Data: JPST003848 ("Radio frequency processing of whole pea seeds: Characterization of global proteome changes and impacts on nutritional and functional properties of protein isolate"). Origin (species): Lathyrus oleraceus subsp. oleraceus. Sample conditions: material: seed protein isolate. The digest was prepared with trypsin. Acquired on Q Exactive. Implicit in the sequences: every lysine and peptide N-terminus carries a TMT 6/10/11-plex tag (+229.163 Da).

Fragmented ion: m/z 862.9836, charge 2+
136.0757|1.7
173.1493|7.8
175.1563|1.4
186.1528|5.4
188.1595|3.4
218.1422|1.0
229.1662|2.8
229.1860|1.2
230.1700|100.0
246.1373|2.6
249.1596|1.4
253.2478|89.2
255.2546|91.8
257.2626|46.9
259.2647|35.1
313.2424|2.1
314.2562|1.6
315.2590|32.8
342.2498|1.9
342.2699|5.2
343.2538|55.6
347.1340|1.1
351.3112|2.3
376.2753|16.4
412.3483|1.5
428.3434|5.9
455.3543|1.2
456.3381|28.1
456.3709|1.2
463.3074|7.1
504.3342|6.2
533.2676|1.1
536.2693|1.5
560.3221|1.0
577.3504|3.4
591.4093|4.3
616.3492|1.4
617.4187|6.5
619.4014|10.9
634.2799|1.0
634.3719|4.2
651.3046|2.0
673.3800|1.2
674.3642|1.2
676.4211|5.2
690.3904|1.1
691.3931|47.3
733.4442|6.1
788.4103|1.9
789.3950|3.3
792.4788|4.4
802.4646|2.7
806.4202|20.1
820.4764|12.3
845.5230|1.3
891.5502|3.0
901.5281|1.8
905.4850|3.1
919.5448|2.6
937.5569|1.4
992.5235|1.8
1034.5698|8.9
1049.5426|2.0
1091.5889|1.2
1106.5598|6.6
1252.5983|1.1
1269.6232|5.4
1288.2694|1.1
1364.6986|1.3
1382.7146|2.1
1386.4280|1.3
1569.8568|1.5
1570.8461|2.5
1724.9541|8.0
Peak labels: 376.28 y1 +K; 463.31 y2 +S; 577.35 y3 +N; 634.37 y4 +G; 691.39 y5 +G; 806.42 y6 +N[Deamidated]; 905.49 y7 +V; 992.52 y8 +S; 1049.54 y9 +G; 1106.56 y10 +G; 1269.62 y11 +Y; 1382.71 y12 +I; 343.25 b1 +I; 456.34 b2 +I; 619.40 b3 +Y; 676.42 b4 +G; 733.44 b5 +G; 820.48 b6 +S; 919.54 b7 +V; 1034.57 b8 +N[Deamidated]; 1091.59 b9 +G; 560.32 y3-NH3; 673.38 y5-H2O; 674.36 y5-NH3; 788.41 y6-H2O; 789.40 y6-NH3; 1252.60 y11-NH3; 1364.70 y12-H2O; 802.46 b6-H2O; 901.53 b7-H2O; 315.26 a1; 428.34 a2; 591.41 a3; 792.48 a6; 891.55 a7; 1724.95 p; 136.08 imm Y; 230.17 intact tag
Peptide call: IIYGGSVN[Deamidated]GGNSK
Confidence: 0.99
Also possible: n/a
Modifications: deamidation on N8 | Chemical formula: C70[13C]8H127N17[15N]2O24 | Calculated monoisotopic mass: 1723.9510 Da | Precursor error: +0.9 ppm | Share of listed intensity explained: 56% | Organism: Pisum sativum | Observed mass: 1723.953 Da | Order not shown by the fragments: none